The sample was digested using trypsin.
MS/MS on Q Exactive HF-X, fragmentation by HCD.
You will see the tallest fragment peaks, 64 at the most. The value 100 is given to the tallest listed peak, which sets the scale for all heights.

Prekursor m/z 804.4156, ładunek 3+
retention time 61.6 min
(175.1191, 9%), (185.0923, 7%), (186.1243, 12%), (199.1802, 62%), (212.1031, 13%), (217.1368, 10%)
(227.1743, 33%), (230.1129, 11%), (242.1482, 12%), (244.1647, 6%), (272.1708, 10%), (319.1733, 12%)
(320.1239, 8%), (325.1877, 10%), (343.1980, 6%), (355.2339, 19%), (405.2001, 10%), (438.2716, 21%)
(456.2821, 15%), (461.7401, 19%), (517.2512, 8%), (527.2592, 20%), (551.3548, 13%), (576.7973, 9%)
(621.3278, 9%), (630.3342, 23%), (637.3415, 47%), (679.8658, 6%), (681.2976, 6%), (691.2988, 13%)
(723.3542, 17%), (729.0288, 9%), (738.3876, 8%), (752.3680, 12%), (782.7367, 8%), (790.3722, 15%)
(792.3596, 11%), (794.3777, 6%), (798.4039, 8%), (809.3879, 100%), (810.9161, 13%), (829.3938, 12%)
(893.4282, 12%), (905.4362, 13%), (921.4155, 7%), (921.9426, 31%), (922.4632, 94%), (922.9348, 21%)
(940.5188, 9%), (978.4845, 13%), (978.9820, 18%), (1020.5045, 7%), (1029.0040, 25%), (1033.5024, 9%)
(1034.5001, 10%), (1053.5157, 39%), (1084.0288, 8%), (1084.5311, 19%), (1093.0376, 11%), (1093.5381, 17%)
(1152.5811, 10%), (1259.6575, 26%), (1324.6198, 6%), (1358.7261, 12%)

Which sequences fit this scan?
LLQTIGKGEFGDVMLGDYRGNK
ID confidence: firm, 99%

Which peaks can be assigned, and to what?
y(7) 809.39
y(8) 922.46
a(2) 199.18
y(5) 637.34
y(9) 1053.52
b(2) 227.17
y(17) 2+ 921.94
b(12) 1259.66
y(19) 2+ 1029.00
b(12) 2+ 630.33
b(4)-H2O 438.27
y(9) 2+ 527.26
b(3) 355.23
y(8) 2+ 461.74
y(20)-NH3 2+ 1084.53
y(18) 2+ isotope 978.98
y(20) 2+ isotope 1093.54
b(4) 456.28
y(8)-NH3 905.44
y(18) 2+ 978.48
b(5)-H2O 551.35
internal-QT-H2O 212.10
y(15) 2+ 829.39
internal-GK 186.12
b(13) 1358.73
y(6) 752.37
internal-LQ 242.15
y(16) 2+ 893.43
y(5) 2+ 319.17
internal-QT 230.11
y(7)-NH3 792.36
y(20) 2+ 1093.04
internal-LQT-H2O 325.19
y(7) 2+ 405.20
y(10) 1152.58
y(10) 2+ 576.80
y(20) 3+ 729.03
b(12)-H2O 2+ 621.33
y(20)-H2O 2+ 1084.03
internal-FGD 320.12
prec-H2O 3+ 798.40
y(19)-NH3 2+ 1020.50
internal-LQT 343.20
b(13) 2+ 679.87
y(12) 1324.62